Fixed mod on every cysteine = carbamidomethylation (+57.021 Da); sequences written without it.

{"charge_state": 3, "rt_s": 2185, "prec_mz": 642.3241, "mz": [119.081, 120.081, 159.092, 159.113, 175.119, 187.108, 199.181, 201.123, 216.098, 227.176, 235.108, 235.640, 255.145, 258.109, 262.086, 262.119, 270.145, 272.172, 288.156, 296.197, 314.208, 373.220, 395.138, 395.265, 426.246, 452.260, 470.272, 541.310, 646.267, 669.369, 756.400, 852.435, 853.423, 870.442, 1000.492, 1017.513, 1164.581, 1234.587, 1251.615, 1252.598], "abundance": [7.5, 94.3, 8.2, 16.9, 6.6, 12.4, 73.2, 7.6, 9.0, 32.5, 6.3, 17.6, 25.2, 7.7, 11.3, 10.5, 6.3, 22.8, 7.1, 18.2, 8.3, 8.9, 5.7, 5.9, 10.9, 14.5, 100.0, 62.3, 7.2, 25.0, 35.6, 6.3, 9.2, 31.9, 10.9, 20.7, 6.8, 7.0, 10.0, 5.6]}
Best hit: IISVTCSFFNSQAPTPR, 99%
Formula: C85H133N23O26S
Intensity explained: 94%
Peaks accounted for: y1 = 175.119, y2 = 272.172, y3 = 373.220, y4 = 470.272, y4^2+ = 235.640, y5 = 541.310, y6 = 669.369, y7 = 756.400, y8 = 870.442, y9 = 1017.513, y10 = 1164.581, y11 = 1251.615, b2 = 227.176, b3 = 314.208, y2-NH3 = 255.145, y4-H2O = 452.260, y8-H2O = 852.435, y8-NH3 = 853.423, y9-NH3 = 1000.492, y11-NH3 = 1234.587, b3-H2O = 296.197, b4-H2O = 395.265, a2 = 199.181, internal-SV-CO = 159.113, internal-SV = 187.108, internal-IS = 201.123, internal-SQ = 216.098, internal-SF = 235.108, internal-TC = 262.086, internal-FN = 262.119, internal-APT = 270.145, internal-SVT = 288.156, internal-CSF = 395.138, imm. F = 120.081

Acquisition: Proteolysis: trypsin. Measured on Q Exactive.